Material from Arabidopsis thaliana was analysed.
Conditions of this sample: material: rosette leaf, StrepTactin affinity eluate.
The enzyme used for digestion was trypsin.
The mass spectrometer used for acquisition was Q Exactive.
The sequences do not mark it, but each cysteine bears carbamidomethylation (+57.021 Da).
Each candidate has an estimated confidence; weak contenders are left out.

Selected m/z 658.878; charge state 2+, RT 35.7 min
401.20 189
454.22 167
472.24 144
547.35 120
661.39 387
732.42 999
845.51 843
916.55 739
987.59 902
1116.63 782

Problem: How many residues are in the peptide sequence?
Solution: The peptide has 13 residues.

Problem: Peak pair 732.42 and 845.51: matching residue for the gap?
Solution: The difference is 113.09, which corresponds to leucine or isoleucine (L/I), residue mass 113.08.

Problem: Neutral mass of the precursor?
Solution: That works out to 1315.741 Da: (m/z − 1.00728) × 2.

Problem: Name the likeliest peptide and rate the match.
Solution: SLEAALANTLSVK
Assignment confidence: 0.99

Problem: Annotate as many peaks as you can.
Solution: b4+ 401.20; b5+ 472.24; y5+ 547.35; y6+ 661.39; y7+ 732.42; y8+ 845.51; y9+ 916.55; y10+ 987.59; y11+ 1116.63